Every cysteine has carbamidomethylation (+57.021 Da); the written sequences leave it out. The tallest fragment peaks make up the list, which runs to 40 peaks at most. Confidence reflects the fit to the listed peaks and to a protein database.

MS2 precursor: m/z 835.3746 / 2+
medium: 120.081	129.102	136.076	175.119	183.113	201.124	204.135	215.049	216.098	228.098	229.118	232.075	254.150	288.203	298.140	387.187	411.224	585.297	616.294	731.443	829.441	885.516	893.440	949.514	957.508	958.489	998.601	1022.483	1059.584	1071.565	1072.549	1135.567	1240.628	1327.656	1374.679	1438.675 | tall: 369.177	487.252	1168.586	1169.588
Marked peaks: 175.119 [y1]; 288.203 [y2]; 893.440 [y7]; 1022.483 [y8]; 1135.567 [y9]; 1438.675 [y12]; 232.075 [b2]; 829.441 [y7-CH4SO]; 958.489 [y8-CH4SO]; 1071.565 [y9-CH4SO]; 1374.679 [y12-CH4SO]
Call: ACSSELESLEM(+15.99)ELR
Estimated confidence: 90%
Formula: C66H112N18O28S2; Matched intensity: 23%; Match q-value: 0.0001; Source protein: Gasdermin-D (Gsdmd, Q9D8T2); Position in protein: 298-311; Observed mass: 1668.735 Da

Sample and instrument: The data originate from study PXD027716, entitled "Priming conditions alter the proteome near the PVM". The sample is from Mus musculus. Conditions of this sample: strain: T. gondii ME49 expressing GFP and luciferase; material: bone marrow-derived dendritic cells; treatment: Toxoplasma gondii infection; time: 2 h post-infection. The proteins underwent trypsin digestion. Measured on Q Exactive HF (HCD).